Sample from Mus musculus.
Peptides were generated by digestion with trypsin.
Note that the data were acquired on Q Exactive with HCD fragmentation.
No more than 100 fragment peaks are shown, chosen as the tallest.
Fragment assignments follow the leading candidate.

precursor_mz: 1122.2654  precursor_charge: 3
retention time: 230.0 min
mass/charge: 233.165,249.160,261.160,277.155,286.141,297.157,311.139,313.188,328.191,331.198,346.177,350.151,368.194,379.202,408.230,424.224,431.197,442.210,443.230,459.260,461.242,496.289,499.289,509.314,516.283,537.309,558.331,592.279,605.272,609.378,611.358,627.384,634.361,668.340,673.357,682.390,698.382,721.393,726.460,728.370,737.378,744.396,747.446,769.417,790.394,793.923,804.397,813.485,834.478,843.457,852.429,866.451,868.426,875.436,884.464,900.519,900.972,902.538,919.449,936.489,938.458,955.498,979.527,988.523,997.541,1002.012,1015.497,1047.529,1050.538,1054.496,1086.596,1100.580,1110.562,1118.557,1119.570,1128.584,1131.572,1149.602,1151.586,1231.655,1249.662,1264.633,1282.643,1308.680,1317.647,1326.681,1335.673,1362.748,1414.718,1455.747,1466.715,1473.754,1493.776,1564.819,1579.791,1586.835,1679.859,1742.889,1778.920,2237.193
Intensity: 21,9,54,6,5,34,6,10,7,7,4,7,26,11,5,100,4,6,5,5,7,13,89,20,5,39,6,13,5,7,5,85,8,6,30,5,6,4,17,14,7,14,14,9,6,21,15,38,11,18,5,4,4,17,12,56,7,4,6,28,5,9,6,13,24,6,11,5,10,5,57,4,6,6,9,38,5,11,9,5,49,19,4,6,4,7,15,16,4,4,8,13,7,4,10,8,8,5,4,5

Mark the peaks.
a2 = 233.165; int(YL-CO) = 249.160; b2 = 261.160; int(YL) = 277.155; int(VDA) = 286.141; int(PAQ) = 297.157; int(FY) = 311.139; y3-H2O = 313.188; y3 = 331.198; int(PTF) = 346.177; int(YW) = 350.151; int(PAQA) = 368.194; b3 = 424.224; int(DAML) = 431.197; int(PTFL) = 459.260; int(PLSY) = 461.242; y5 = 499.289; a4 = 509.314; b4 = 537.309; int(PTFLV) = 558.331; int(PLSYM) = 592.279; y6 = 627.384; b5 = 634.361; y12-NH3++ = 673.357; b6 = 747.446; y8 = 813.485; b7 = 834.478; y9 = 900.519; b8-H2O = 979.527; b8 = 997.541; y10 = 1086.596; a9 = 1100.580; b9-H2O = 1110.562; b9 = 1128.584; y11-H2O = 1231.655; y11 = 1249.662; b11-H2O = 1308.680; b11 = 1326.681; y12 = 1362.748; y25++ = 1414.718; b12-H2O = 1455.747; b12 = 1473.754; y13 = 1493.776; y14 = 1564.819; b13 = 1586.835; y15 = 1679.859; y16 = 1778.920

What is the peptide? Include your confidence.
LFYLPLSYMPTFLVDAMLYWSSVKPAQAL
Certainty: 0.90

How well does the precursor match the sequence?
The calculated m/z comes out at 1122.2515, for an error of +12.4 ppm.

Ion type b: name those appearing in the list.
b2, b3, b4, b5, b6, b7, b8, b9, b11, b12 and b13.

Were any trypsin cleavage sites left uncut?
No.